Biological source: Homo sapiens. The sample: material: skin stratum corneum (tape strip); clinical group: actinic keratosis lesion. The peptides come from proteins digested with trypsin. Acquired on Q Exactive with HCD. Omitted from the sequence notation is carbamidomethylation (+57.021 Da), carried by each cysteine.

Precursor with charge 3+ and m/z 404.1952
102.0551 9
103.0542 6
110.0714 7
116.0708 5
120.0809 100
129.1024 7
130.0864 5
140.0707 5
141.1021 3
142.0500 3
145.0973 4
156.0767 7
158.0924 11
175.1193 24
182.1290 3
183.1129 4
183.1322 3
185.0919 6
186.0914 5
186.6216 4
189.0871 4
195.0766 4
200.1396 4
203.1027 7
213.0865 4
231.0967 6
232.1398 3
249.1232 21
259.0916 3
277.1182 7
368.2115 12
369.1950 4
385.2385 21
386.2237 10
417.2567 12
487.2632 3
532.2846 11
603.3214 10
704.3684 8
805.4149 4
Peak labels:
417.2567  y3
532.2846  y4
603.3214  y5
704.3684  y6
805.4149  y7
277.1182  b2
129.1024  y1-H2O
130.0864  y1-NH3
249.1232  a2
185.0919  int. TT-H2O
203.1027  int. TT
213.0865  int. ET-H2O
231.0967  int. ET
259.0916  int. EE
102.0551  immonium E
120.0809  immonium F
ID: FEETTADNRK [almost certain]
Mods: none
Elemental formula: C50H79N15O20
Mass error: +1.0 ppm
Share of listed intensity explained: 58%
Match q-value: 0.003
Species: Homo sapiens
Precursor neutral mass: 1209.564 Da